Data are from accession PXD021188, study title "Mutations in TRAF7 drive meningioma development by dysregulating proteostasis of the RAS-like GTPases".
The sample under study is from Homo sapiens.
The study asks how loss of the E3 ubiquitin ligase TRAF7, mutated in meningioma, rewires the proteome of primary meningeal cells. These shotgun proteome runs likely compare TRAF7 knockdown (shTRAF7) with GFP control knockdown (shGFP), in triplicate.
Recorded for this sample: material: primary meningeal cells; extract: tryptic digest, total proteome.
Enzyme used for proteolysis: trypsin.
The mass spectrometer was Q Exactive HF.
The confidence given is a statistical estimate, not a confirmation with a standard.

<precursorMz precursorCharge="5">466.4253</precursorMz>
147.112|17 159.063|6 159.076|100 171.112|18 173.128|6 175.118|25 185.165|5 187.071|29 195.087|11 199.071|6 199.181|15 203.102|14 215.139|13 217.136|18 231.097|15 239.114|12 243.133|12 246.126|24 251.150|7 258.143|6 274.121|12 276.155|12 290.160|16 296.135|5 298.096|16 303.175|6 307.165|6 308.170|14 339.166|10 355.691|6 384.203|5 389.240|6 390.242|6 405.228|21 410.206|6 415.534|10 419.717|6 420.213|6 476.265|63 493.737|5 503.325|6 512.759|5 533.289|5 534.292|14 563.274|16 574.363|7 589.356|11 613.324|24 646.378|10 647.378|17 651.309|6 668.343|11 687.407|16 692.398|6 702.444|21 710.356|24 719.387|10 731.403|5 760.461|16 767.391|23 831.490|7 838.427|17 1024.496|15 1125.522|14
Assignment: DAGLHC[Carbamidomethyl]LELGHTGEAGPHAMVR
Estimated confidence: probable, 90%
Elemental formula: C97H154N32O31S2
Precursor mass error: +0.1 ppm
Matched intensity: 58%
Protein: Phosphoribosylformylglycinamidine synthase (PFAS, O15067)
Residues: 970-991
Measured neutral mass: 2327.090 Da
Order not fixed by the main ion series: D1-A2, G3-H11, G13-E14, M20-V21
Peak assignments:
y1	175.118
y3	405.228
y4	476.265
y5	613.324
y5²⁺	307.165
y6²⁺	355.691
y7	767.391
y7²⁺	384.203
y8	838.427
y8²⁺	419.717
y10	1024.496
y10²⁺	512.759
y11²⁺	563.274
b2	187.071
y13-H2O²⁺	651.309
b4-H2O	339.166
a2	159.076
internal GL	171.112
internal GH	195.087
internal LE-CO	215.139
internal HT	239.114
internal LE	243.133
internal C[Carbamidomethyl]L-CO	246.126
internal LH	251.150
internal C[Carbamidomethyl]L	274.121
internal GHT	296.135
internal HC[Carbamidomethyl]	298.096
internal GLH	308.170